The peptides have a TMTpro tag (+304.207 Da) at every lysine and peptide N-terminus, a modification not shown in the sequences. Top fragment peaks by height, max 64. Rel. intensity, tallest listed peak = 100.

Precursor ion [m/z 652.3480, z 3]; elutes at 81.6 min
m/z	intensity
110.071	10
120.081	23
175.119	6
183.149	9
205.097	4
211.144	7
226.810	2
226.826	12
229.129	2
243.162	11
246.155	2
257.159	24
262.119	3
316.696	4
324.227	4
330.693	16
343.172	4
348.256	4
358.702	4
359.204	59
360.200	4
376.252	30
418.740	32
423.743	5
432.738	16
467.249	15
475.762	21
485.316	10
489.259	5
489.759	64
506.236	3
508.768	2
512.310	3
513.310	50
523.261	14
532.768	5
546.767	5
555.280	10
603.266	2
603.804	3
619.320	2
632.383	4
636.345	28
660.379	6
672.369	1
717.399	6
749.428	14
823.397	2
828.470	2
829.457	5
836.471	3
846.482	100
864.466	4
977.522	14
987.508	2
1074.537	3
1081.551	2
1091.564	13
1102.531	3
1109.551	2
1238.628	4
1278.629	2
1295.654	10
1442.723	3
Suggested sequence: AHFGFNMPILYNAR
Confidence in the match: 99%
Not ruled out: -
PTMs: only the fixed ones
Chemical formula: C85[13C]7H136N22[15N]2O21S
Calculated mass: 1954.0208 Da
Intensity explained: 83%
Measured neutral mass: 1954.022 Da
Order taken from the database: none
Explained peaks: y7 at 846.482, b6^2 at 489.759, b4^2 at 359.204, b2 at 513.310, b1 at 376.252, y5 at 636.345, b2^2 at 257.159, F immonium at 120.081, b3^2 at 330.693, b5^2 at 432.738, y6 at 749.428, y4 at 523.261, y8 at 977.522, y9 at 1091.564, H immonium at 110.071, a2 at 485.316, b7^2 at 555.280, y11 at 1295.654, internal PI-28 at 183.149, internal PI at 211.144, b4 at 717.399, b3 at 660.379, y1 at 175.119, b7-17^2 at 546.767, y7^2 at 423.743, y7-17 at 829.457, y3-17 at 343.172, a3 at 632.383, b5 at 864.466, y3 at 360.200, internal PIL at 324.227, a1 at 348.256, y10 at 1238.628, internal FG at 205.097, internal FN at 262.119, y9-17 at 1074.537, y4-17 at 506.236, b8^2 at 603.804, y12 at 1442.723, a5 at 836.471, y11-17 at 1278.629, y5-17 at 619.320, y2 at 246.155, a7 at 1081.551, y2-17 at 229.129, b7 at 1109.551, internal PILYNA at 672.369

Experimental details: Peptides were generated by digestion with trypsin. Acquired on Orbitrap Fusion Lumos.